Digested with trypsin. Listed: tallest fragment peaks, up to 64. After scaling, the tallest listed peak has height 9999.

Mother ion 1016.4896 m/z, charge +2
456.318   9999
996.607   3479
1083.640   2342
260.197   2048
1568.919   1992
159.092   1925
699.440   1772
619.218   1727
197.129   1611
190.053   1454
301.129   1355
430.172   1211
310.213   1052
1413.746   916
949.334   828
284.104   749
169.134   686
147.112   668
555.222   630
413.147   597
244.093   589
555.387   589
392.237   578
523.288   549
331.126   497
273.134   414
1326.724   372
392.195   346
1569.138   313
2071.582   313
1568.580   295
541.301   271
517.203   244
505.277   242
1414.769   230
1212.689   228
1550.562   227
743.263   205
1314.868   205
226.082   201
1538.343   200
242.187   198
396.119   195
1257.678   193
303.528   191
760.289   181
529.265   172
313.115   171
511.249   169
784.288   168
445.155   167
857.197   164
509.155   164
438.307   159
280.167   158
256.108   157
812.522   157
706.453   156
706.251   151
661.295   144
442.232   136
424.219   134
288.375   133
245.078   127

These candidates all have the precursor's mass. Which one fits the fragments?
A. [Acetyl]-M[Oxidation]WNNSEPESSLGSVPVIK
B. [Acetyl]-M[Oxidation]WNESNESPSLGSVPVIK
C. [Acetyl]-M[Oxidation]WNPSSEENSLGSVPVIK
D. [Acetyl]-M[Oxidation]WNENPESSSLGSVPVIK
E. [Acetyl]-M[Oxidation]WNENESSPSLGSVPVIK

Option B. The b and y ions that match come to 8 for A, 15 for B, 7 for C, 9 for D and 12 for E.

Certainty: 99%
Labelled peaks: 147.112: y1, 260.197: y2, 456.318: y4, 555.387: y5, 699.440: y7, 812.522: y8, 996.607: y10, 1083.640: y11, 1212.689: y12, 1326.724: y13, 1413.746: y14, 190.053: b1, 619.218: b4, 706.251: b5, 949.334: b7, 242.187: y2-H2O, 438.307: y4-H2O, 555.222: b4-CH4SO, 169.134: int. VP-CO, 197.129: int. VP, 226.082: int. NE-H2O, 244.093: int. NE, 273.134: int. WN-CO, 301.129: int. WN, 310.213: int. PVI, 313.115: int. NES-H2O, 331.126: int. NES, 430.172: int. WNE, 442.232: int. PSLGS, 517.203: int. WNES, 541.301: int. PSLGSV, 159.092: imm. W